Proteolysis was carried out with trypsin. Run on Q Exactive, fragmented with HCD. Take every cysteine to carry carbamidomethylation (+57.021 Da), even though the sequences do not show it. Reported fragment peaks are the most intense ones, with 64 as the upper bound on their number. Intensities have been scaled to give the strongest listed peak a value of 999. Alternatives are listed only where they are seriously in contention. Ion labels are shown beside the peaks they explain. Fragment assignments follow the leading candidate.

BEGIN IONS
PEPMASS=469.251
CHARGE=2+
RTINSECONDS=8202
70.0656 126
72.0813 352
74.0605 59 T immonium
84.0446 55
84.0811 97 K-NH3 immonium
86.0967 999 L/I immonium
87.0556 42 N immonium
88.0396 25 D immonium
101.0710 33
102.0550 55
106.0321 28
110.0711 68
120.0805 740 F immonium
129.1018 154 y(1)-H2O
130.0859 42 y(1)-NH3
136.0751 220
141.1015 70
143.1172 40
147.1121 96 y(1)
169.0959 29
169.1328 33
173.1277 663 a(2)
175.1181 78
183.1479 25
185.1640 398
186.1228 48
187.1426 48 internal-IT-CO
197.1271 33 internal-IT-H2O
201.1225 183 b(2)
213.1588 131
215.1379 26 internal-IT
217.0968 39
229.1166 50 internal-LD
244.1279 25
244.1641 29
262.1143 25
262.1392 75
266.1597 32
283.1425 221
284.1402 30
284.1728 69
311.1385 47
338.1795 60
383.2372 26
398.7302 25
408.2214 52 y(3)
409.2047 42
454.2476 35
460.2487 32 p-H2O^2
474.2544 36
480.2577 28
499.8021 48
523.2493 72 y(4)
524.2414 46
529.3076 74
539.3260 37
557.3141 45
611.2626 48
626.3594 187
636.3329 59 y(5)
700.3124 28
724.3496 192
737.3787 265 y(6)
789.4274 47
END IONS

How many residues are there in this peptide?
A total of 8 residues.

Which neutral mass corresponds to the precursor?
936.487 Da, where the mass equals 2 times (m/z − 1.00728).

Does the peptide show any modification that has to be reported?
No, nothing to report.

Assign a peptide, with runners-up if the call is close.
SITLDNFK, probability 99%

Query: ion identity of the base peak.
You are looking at L/I immonium at m/z 86.0967, which corresponds to the immonium ion of leucine or isoleucine.

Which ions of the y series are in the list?
y1, y3, y4, y5 and y6.

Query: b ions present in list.
b2.